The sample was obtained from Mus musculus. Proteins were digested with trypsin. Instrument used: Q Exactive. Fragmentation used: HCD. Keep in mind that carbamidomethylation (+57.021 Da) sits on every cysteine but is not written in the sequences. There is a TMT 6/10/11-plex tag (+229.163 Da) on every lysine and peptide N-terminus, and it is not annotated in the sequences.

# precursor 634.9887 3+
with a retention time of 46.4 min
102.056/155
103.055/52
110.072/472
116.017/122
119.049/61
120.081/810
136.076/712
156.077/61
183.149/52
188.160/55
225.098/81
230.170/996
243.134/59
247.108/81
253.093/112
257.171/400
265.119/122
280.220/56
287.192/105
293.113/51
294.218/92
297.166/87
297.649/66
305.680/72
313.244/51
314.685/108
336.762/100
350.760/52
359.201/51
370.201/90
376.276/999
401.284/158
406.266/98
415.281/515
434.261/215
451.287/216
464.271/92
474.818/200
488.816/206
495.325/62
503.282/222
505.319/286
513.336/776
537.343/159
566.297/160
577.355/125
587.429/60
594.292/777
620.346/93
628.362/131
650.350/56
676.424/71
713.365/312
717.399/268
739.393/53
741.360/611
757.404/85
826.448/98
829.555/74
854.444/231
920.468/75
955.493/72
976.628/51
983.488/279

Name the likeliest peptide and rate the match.
GFCFLEYEDHK, probability 99%

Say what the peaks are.
102.056	imm. E
110.072	imm. H
120.081	imm. F
136.076	imm. Y
225.098	internal DH-CO
230.170	whole tag
243.134	internal LE
253.093	internal DH
257.171	y2²⁺
265.119	internal EY-CO
287.192	b1
293.113	internal EY
305.680	y3-H2O²⁺
314.685	y3²⁺
370.201	y4-H2O²⁺
376.276	y1
406.266	a2
434.261	b2
495.325	y2-H2O
513.336	y2
566.297	a3
594.292	b3
628.362	y3
713.365	a4
739.393	y4-H2O
741.360	b4
757.404	y4
826.448	a5
854.444	b5
920.468	y5
955.493	a6
983.488	b6

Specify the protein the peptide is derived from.
Heterogeneous nuclear ribonucleoprotein Q (Syncrip, Q7TMK9), residues 287 to 297 (shared; other genes: 1).

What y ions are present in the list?
y1, y2, y3, y4 and y5.